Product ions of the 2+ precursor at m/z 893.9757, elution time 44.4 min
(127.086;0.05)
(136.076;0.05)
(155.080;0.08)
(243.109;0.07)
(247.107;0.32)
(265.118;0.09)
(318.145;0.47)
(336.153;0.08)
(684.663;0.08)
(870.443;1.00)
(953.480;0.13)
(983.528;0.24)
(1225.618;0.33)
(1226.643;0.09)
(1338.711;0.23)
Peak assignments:
870.44	y_8
983.53	y_9 +I
1225.62	y_11 +NQ
1338.71	y_12 +L
265.12	b_2 +YT
336.15	b_3 +A
247.11	b_2-H2O
318.15	b_3-H2O
243.11	int. NQ
136.08	immonium Y
Candidate peptides:
- YTAILNQIPSHSSSIR [0.90]
Elemental formula: C78H127N23O25 | Monoisotopic mass: 1785.9373 Da | Share of listed intensity explained: 87% | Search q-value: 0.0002 | Protein match: Collagen alpha-1(XIV) chain (COL14A1, Q05707) | Residues: 1635-1650 | Observed mass: 1785.937 Da | Residues whose order the peaks leave open: Y1-T2, N6-Q7, P9-R16

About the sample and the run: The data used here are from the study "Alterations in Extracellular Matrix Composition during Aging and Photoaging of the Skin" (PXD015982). The origin of the sample is Homo sapiens. Protease used: trypsin. Spectra were acquired on LTQ Orbitrap Velos.